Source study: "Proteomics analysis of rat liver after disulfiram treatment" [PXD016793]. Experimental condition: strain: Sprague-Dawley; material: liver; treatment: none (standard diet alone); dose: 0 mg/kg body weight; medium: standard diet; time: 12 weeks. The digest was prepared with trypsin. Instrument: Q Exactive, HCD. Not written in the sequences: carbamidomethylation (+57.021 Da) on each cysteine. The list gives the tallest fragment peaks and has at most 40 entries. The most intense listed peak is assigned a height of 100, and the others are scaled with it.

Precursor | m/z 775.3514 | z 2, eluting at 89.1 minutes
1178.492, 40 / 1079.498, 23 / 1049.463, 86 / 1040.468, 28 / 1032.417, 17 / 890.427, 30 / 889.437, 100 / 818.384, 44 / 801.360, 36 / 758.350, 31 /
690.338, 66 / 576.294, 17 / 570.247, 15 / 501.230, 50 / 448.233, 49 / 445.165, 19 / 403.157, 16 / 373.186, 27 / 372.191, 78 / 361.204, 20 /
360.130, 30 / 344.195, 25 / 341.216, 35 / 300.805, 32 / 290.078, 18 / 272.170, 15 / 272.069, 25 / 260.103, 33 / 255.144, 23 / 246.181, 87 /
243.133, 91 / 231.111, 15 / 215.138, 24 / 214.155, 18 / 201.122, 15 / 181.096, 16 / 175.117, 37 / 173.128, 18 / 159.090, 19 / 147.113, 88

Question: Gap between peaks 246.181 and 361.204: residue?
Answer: A residue mass of 115.027, that of aspartate (D), matches the observed gap of 115.023.

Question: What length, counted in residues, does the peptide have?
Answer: 13 residues long.

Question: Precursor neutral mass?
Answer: 1548.688 Da, obtained as 2 × (m/z − 1.00728).

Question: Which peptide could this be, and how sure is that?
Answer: (-17.03)-QFLECAQNQSDVK
How sure: confident

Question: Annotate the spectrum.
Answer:
147.113: y(1)
215.138: int. LE-28
231.111: a(2)
243.133: int. LE
246.181: y(2)
272.069: int. EC-18
290.078: int. EC
344.195: a(3)
360.130: int. CAQ
361.204: y(3)
372.191: b(3)
445.165: int. NQSD
448.233: y(4)
501.230: b(4)
576.294: y(5)
690.338: y(6)
801.360: y(7)-17
818.384: y(7)
889.437: y(8)
1032.417: y(9)-17
1049.463: y(9)
1178.492: y(10)